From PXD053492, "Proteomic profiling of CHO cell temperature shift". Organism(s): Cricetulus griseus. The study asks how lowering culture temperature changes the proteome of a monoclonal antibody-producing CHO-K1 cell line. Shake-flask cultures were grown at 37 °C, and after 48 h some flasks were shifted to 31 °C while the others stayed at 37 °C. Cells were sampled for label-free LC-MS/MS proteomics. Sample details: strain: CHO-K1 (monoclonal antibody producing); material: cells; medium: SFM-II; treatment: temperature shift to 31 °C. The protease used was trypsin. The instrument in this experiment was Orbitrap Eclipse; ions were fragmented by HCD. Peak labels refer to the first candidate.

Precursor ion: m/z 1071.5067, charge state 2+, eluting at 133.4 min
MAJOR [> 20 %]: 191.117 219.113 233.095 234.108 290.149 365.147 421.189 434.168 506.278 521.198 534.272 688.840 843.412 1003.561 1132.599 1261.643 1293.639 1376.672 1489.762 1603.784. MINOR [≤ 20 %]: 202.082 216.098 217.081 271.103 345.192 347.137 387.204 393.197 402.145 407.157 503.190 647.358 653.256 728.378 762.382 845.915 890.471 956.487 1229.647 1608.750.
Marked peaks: 234.108 [y2]; 365.147 [y3]; 653.256 [y6]; 1608.750 [y14]; 219.113 [b2]; 290.149 [b3]; 421.189 [b4]; 534.272 [b5]; 647.358 [b6]; 762.382 [b7]; 890.471 [b8]; 1003.561 [b9]; 1132.599 [b10]; 1261.643 [b11]; 1376.672 [b12]; 688.840 [b12^2+]; 1489.762 [b13]; 1603.784 [b14]; 845.915 [b15^2+]; 216.098 [y2-H2O]; 217.081 [y2-NH3]; 347.137 [y3-H2O]; 434.168 [y4-H2O]; 521.198 [y5-H2O]; 191.117 [a2]; 393.197 [a4]; 506.278 [a5]; 202.082 [int(NS)]; 233.095 [int(MT)]; 407.157 [int(SSMT)]
First choice: AFAMIIDKLEEDINSSMTN
Estimated confidence: 0.99
Modified residues: none
Chemical formula: C91H148N22O33S2
Precursor mass error: -1.5 ppm
Share of listed intensity explained: 86%
Backbone bonds with an ion: 16 of 18
Species: Cricetulus griseus
Observed mass: 2140.999 Da
Specificity: one end was not made by the enzyme
Residues the ladder does not order: A1-F2, T18-N19